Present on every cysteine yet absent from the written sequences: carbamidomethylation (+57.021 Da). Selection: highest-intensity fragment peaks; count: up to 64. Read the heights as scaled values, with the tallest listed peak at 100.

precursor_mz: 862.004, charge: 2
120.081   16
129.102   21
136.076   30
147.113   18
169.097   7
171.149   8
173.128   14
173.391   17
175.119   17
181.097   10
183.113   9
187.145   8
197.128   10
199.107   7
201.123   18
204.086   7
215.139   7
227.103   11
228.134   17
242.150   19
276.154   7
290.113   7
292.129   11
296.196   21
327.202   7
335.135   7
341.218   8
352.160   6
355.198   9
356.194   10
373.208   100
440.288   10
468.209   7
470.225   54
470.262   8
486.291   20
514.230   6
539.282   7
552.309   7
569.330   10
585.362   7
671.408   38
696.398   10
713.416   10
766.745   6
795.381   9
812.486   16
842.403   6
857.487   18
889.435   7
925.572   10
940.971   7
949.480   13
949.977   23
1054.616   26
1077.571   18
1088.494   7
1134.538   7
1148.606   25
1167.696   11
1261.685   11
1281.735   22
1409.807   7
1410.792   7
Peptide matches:
  VTIQNLEIVQVIPEK	0.99
Formula: C78H135N19O24; Matched intensity: 44%; Bonds covered: 13 of 14; Order taken from the database: V1-T2
What each peak is:
120.081   16 unknown
129.102   21 y1-18
136.076   30 unknown
147.113   18 y1
169.097   7 unknown
171.149   8 unknown
173.128   14 a2
173.391   17 unknown
175.119   17 unknown
181.097   10 unknown
183.113   9 b2-18
187.145   8 unknown
197.128   10 unknown
199.107   7 unknown
201.123   18 b2
204.086   7 unknown
215.139   7 unknown
227.103   11 unknown
228.134   17 unknown
242.150   19 unknown
276.154   7 y2
290.113   7 unknown
292.129   11 unknown
296.196   21 b3-18
327.202   7 VQV internal
335.135   7 unknown
341.218   8 IVQ internal
352.160   6 unknown
355.198   9 y3-18
356.194   10 IQN internal
373.208   100 y3
440.288   10 IVQV internal
468.209   7 unknown
470.225   54 unknown
470.262   8 NLEI internal
486.291   20 y4
514.230   6 unknown
539.282   7 b5-17
552.309   7 unknown
569.330   10 unknown
585.362   7 y5
671.408   38 unknown
696.398   10 y6-17
713.416   10 y6
766.745   6 unknown
795.381   9 unknown
812.486   16 y7
842.403   6 unknown
857.487   18 unknown
889.435   7 unknown
925.572   10 y8
940.971   7 unknown
949.480   13 unknown
949.977   23 unknown
1054.616   26 y9
1077.571   18 unknown
1088.494   7 unknown
1134.538   7 unknown
1148.606   25 unknown
1167.696   11 y10
1261.685   11 unknown
1281.735   22 y11
1409.807   7 y12
1410.792   7 unknown

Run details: Experimental condition: organism: human gut microbiota; material: fecal microbes (stool). The peptides result from digestion with trypsin. The fragmentation method was HCD, and the measurements were made on Orbitrap Fusion.